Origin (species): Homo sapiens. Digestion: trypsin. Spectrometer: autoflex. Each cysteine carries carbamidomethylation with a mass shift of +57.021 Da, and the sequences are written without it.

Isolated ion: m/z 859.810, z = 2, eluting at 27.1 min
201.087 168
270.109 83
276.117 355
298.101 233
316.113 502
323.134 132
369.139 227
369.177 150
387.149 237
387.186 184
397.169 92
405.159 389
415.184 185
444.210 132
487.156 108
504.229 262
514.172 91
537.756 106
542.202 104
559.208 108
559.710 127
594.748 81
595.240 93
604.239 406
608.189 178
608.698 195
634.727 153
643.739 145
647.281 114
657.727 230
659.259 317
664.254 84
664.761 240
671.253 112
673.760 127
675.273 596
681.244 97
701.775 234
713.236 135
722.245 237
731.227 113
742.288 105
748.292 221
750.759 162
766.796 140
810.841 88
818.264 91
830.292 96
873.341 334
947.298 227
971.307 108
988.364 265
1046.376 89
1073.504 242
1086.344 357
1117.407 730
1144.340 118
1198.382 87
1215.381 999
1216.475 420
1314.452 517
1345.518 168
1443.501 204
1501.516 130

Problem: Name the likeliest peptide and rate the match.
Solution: AVSEGCAS[+79.9663]EDEVEGEA (confidence 99%)

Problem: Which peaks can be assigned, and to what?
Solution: {"y2-H2O": 201.087, "y3": 276.117, "internal-EGE-H2O": 298.101, "internal-EGE": 316.113, "b4-H2O": 369.177, "y4-H2O": 387.149, "b4": 387.186, "y4": 405.159, "internal-EVEG": 415.184, "b5": 444.210, "y5": 504.229, "b6": 604.239, "a7": 647.281, "b7": 675.273, "y7": 748.292, "b9-H3PO4": 873.341, "b9": 971.307, "b10-H3PO4": 988.364, "b10": 1086.344, "b11-H3PO4": 1117.407, "b11": 1215.381, "b12-H3PO4": 1216.475, "b12": 1314.452, "b13-H3PO4": 1345.518, "b13": 1443.501}

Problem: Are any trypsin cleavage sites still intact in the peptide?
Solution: No missed sites.

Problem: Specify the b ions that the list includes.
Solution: b4, b5, b6, b7, b9, b10, b11, b12 and b13.

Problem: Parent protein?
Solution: TBC1 domain family member 2A (TBC1D2, Q9BYX2), residues 913 to 928.

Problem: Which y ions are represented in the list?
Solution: y3, y4, y5 and y7.